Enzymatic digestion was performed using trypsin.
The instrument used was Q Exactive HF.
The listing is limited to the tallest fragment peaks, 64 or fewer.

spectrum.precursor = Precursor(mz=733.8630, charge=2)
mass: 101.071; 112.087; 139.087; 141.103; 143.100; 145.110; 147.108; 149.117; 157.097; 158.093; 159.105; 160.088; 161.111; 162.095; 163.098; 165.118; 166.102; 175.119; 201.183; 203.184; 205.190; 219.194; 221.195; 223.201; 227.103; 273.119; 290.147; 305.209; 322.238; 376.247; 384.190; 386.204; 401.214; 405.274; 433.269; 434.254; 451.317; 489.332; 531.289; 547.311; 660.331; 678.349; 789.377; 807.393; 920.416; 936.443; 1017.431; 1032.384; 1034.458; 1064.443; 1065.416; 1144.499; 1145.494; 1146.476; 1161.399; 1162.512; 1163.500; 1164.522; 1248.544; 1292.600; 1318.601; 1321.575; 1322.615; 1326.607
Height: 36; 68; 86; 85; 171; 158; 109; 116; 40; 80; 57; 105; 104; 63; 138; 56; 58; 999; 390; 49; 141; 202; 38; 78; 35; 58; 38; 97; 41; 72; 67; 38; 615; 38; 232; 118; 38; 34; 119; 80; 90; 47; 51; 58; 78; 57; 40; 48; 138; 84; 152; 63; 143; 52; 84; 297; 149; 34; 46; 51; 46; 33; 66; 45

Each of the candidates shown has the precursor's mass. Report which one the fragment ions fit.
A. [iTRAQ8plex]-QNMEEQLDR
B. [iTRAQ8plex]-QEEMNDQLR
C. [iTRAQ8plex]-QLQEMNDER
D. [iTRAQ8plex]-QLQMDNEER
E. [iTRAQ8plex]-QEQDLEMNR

A fits best.

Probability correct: 0.99
Peaks accounted for: 175.119 y1+ +R; 290.147 y2+ +D; 531.289 y4+ +QL; 660.331 y5+ +E; 789.377 y6+ +E; 920.416 y7+ +M; 1034.458 y8+ +N; 433.269 b1+ +[iTRAQ8plex]-Q; 547.311 b2+ +N; 678.349 b3+ +M; 807.393 b4+ +E; 936.443 b5+ +E; 1292.600 b8+ +QLD; 158.093 y1-NH3+; 273.119 y2-NH3+; 386.204 y3-NH3+; 1017.431 y8-NH3+; 405.274 a1+; 101.071 imm. Q; 112.087 imm. R-NH3